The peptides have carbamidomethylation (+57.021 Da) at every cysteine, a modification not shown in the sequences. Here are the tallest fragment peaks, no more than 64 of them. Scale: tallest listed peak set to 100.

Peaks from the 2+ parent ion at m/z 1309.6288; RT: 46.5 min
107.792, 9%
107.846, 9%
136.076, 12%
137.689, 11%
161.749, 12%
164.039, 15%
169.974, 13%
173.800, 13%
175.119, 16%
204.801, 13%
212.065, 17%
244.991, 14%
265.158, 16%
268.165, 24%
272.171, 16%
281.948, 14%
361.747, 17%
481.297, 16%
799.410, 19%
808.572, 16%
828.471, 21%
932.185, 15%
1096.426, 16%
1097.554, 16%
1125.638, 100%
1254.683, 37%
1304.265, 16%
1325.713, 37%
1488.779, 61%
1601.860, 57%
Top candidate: NANEMDENVLYAEPSLQGNAVIAR (90%)
Modified residues: none | Chemical formula: C110H176N32O40S | Monoisotopic mass: 2617.2442 Da | Error: -0.5 ppm | Matched intensity: 51% | Backbone bonds with an ion: 7 of 23 | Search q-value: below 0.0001
Matched peaks: 136.08 = immonium Y, 175.12 = y1+, 828.47 = y8+, 1125.64 = y11+, 1254.68 = y12+, 1325.71 = y13+, 1488.78 = y14+, 1601.86 = y15+

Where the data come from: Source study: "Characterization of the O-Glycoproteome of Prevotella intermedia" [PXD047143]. The analysed material came from Prevotella intermedia ATCC 25611 = DSM 20706. Conditions of this sample: strain: ATCC 25611. Protein digestion was performed with trypsin. What were the spectra measured on? Orbitrap Fusion Lumos.